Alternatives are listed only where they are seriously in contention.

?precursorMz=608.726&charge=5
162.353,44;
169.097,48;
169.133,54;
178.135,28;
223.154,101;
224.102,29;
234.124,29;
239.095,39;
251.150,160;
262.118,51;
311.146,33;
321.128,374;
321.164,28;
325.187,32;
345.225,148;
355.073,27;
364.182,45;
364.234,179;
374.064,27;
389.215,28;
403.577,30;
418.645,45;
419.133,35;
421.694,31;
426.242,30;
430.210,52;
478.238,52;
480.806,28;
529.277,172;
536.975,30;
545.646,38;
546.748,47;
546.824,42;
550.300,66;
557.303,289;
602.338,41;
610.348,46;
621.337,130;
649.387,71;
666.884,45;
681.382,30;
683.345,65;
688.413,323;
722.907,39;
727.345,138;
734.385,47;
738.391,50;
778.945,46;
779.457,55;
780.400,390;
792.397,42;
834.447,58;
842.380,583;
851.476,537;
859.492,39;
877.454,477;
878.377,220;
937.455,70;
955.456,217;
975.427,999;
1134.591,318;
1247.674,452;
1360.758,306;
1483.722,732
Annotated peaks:
mz,ion
223.154,a2
251.150,b2
364.182,y8^2+
389.215,y4
421.694,y9^2+
430.210,PAFN internal
478.238,y10^2+
529.277,PAFNV internal
550.300,b5
621.337,b6
727.345,y8
778.945,b15^2+
792.397,b8
842.380,y9
937.455,y10-H2O
955.456,y10
1134.591,b11
1247.674,b12
1360.758,b13
1483.722,y15
Proposed peptides:
- HIADLAGNKDVILPVPAFNVIN[Deamidated]GGSHAGNK (prob. 90%)
Molecular formula: C135H215N39O41
Theoretical neutral mass: 3038.5938 Da
Matched intensity: 41%
Bonds covered: 12 of 29
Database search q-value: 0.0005
Neutral mass: 3038.594 Da
Residues whose order the peaks leave open: H1-I2, A3-L5, G7-N8, K9-V11, P14-V15, P16-V20, G23-H26, A27-K30

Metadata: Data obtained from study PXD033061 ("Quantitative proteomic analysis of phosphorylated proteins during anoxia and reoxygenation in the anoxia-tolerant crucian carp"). Species: Carassius carassius. Recorded for this sample: material: brain; extract: phosphopeptides (TiO2 enrichment). Peptides were generated by digestion with trypsin. MS instrument: Q Exactive.